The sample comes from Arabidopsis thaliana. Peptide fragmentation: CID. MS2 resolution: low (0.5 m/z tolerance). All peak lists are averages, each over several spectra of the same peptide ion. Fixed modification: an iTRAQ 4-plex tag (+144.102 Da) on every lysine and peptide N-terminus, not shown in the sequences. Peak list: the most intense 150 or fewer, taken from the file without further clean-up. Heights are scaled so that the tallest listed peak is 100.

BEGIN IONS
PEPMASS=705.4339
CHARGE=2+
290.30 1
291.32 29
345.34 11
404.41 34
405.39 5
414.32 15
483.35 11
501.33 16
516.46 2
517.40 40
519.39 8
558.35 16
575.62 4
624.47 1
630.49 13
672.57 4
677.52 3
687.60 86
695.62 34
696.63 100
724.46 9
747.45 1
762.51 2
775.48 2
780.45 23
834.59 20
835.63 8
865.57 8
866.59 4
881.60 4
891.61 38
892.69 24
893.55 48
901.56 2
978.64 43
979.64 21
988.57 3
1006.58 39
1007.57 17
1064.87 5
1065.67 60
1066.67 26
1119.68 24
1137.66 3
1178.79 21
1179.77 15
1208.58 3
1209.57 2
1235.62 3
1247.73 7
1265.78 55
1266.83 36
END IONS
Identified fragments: y1 = 291.32, b2 = 345.34, y2 = 404.41, y2 13C = 405.39, b3-H2O = 414.32, b4-H2O = 501.33, y3 = 517.40, b4 = 519.39, b5-H2O = 558.35, y4 = 630.49, y5 = 687.60, prec-H2O 2+ = 696.63, b7-H2O = 762.51, b7 = 780.45, y6 = 834.59, y6 13C = 835.63, a8 = 865.57, y7 = 891.61, y7 13C = 892.69, b8 = 893.55, y8 = 978.64, y8 13C = 979.64, b9-H2O = 988.57, b9 = 1006.58, b9 13C = 1007.57, y9 = 1065.67, y9 13C = 1066.67, b10 = 1119.68, y10 = 1178.79, y10 13C = 1179.77
Interpretation: SISSGFGILLK (firm)
Intensity explained: 81%
Backbone bonds with an ion: 10 of 10
Protein match: Mitochondrial phosphate carrier protein 3, mitochondrial (MPT3, Q9FMU6)
Residues: 115-125
Organism: Arabidopsis thaliana